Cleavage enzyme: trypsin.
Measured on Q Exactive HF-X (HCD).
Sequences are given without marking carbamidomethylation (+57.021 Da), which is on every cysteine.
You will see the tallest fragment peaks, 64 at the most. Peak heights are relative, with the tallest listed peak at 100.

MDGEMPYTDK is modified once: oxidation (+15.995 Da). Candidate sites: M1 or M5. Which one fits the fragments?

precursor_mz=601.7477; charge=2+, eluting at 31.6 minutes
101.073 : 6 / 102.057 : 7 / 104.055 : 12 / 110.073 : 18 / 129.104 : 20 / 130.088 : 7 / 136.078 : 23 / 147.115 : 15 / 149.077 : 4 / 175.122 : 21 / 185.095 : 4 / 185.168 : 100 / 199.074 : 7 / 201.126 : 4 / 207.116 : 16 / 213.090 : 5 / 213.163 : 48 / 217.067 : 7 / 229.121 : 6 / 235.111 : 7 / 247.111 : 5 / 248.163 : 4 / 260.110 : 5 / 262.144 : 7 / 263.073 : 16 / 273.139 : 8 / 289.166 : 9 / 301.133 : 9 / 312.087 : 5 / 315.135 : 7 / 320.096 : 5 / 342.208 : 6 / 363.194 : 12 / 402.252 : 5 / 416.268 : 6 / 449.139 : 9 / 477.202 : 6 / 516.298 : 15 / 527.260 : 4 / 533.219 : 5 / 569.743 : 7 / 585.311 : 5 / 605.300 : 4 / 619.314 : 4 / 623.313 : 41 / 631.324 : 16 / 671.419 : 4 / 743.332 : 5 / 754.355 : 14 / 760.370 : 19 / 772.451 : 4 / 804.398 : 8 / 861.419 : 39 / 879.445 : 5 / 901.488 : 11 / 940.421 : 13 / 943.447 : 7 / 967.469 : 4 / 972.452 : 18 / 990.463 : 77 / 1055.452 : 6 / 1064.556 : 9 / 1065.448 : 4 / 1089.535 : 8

M[+15.9949]DGEMPYTDK, with M1 as the site. There is a fit between b2 at 263.073, y6 at 754.355 and y8 at 940.421 and M1, and none between b2 at 263.073, y6 at 754.355 and y8 at 940.421 and M5.

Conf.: 99%
Peak assignments: y1 at 147.115, y2 at 262.144, y3 at 363.194, y5 at 623.313, y6 at 754.355, y8 at 940.421, y9 at 1055.452, b2 at 263.073, b3 at 320.096, b4 at 449.139, y1-H2O at 129.104, y1-NH3 at 130.088, y5-H2O at 605.300, b2-CH4SO at 199.074, PYTD internal at 477.202, Imm-E at 102.057, Imm-M at 104.055, Imm-Y at 136.078